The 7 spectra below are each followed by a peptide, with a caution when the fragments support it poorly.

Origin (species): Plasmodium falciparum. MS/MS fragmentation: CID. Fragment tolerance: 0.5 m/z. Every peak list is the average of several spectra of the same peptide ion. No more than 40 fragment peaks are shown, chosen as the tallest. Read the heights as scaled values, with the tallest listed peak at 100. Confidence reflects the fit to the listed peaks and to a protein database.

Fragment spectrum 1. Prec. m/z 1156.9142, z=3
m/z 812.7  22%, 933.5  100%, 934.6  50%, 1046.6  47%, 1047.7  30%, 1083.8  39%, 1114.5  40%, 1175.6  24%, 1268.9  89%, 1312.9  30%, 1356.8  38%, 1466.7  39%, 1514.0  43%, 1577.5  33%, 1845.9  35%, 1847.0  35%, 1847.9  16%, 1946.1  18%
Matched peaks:
y9	933.5
b22²⁺ or y23²⁺	1268.9
y9+i	934.6
y10	1046.6
y27²⁺	1514.0
y30³⁺	1114.5
b19²⁺	1083.8
y13	1466.7
y16	1845.9
y16+i	1847.0
y10+i	1047.7
b11	1175.6
b15²⁺	812.7
Best hit: KKADVNEFSGVVHLVSYEYEQISSEALEAAR
Conf.: possible, 60%
Runners-up: none

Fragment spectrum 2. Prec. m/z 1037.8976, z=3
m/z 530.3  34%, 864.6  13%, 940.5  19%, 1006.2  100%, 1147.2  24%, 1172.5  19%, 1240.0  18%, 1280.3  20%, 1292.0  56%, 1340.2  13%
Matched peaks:
b25²⁺	1292.0
y4	530.3
b22-H2O²⁺	1147.2
y24²⁺	1280.3
y22²⁺	1172.5
b8-H2O	864.6
Best hit: ILVNLSELQDQEVGDGTTSVVLLASELLR
Conf.: possible, 60%
Runners-up: none

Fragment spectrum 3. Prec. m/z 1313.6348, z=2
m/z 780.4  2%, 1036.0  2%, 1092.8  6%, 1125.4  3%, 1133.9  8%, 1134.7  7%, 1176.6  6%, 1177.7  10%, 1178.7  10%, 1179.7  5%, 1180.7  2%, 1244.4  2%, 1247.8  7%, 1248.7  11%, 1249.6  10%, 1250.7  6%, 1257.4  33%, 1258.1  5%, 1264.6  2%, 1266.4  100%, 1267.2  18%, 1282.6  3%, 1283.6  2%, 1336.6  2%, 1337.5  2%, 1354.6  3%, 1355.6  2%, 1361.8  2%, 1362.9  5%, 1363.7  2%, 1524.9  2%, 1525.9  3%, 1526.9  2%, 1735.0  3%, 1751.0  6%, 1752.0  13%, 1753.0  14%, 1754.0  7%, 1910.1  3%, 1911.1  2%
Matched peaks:
b10	1266.4
y12	1247.8
y11	1176.6
Best hit: TYTLC[Carbamidomethyl]GT[Phospho]PEYIAPEILLNVGHGK
Conf.: unlikely, 25%
Runners-up: T[Phospho]YTLC[Carbamidomethyl]GTPEYIAPEILLNVGHGK - unlikely, 15%; TYT[Phospho]LC[Carbamidomethyl]GTPEYIAPEILLNVGHGK - unlikely, 5%; TYTLC[Carbamidomethyl]GTPEY[Phospho]IAPEILLNVGHGK - unlikely, 5%
Positional isomers that this scan does not fully resolve.

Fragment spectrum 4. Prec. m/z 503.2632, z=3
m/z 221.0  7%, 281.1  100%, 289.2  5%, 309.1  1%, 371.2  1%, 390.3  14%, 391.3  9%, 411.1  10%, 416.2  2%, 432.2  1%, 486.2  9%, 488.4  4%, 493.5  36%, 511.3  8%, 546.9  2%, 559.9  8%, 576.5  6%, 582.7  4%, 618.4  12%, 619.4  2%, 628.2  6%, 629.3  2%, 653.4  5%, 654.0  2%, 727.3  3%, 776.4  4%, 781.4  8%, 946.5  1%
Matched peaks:
y3	390.3
y5	618.4
y4-NH3	486.2
b11²⁺	559.9
y6	781.4
b6-H2O	511.3
b7	628.2
y2	289.2
y12²⁺	653.4
y10²⁺	582.7
b8	727.3
y5+i	619.4
b5	416.2
b7+i	629.3
Best hit: DSAAAIVVYDITNR
Conf.: confident, 99%
Runners-up: none
Backbone bonds with an ion: 8 of 13

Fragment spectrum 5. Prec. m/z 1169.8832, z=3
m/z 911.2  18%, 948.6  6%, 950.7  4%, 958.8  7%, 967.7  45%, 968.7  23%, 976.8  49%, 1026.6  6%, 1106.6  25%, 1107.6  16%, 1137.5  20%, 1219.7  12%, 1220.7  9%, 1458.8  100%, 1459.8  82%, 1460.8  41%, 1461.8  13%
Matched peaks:
y14	1458.8
y14+i	1459.8
b18-H3PO4²⁺	976.8
y10	1106.6
prec-H3PO4³⁺	1137.5
y10+i	1107.6
y11	1219.7
y11+i	1220.7
y8	948.6
Best hit: AISESGFEHPS[Phospho]EVQQETIPAAITGTDILC[Carbamidomethyl]QAK
Conf.: unlikely, 25%
Runners-up: AIS[Phospho]ESGFEHPSEVQQETIPAAITGTDILC[Carbamidomethyl]QAK - unlikely, 15%; AISES[Phospho]GFEHPSEVQQETIPAAITGTDILC[Carbamidomethyl]QAK - unlikely, 10%; AISESGFEHPSEVQQET[Phospho]IPAAITGTDILC[Carbamidomethyl]QAK - unlikely, 5%
Positional isomers that this scan does not fully resolve.

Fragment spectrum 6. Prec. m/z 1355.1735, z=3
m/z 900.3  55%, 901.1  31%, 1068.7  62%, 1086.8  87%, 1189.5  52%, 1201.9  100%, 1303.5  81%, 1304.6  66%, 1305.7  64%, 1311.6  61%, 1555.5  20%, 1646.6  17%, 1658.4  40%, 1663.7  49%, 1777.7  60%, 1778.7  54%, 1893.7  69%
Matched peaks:
y20²⁺	1201.9
y18²⁺	1086.8
b11	1303.5
b11+i	1304.6
y9	1068.7
y11	1311.6
b15	1777.7
b15+i	1778.7
Best hit: NVRNDDEDDDDDEDDDEEDDEDKNESSNYNNNKK
Conf.: possible, 60%
Runners-up: none

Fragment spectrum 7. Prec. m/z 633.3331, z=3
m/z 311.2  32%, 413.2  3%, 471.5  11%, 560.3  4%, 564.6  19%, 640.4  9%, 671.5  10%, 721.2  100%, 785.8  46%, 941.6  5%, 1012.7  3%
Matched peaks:
y13²⁺	721.2
y14-H2O²⁺	785.8
b2	311.2
y10²⁺	564.6
y8²⁺	471.5
b5-H2O	640.4
y8	941.6
y9	1012.7
Best hit: YFFTVIDAPGHKDFIK
Conf.: probable, 90%
Runners-up: none
Backbone bonds with an ion: 5 of 15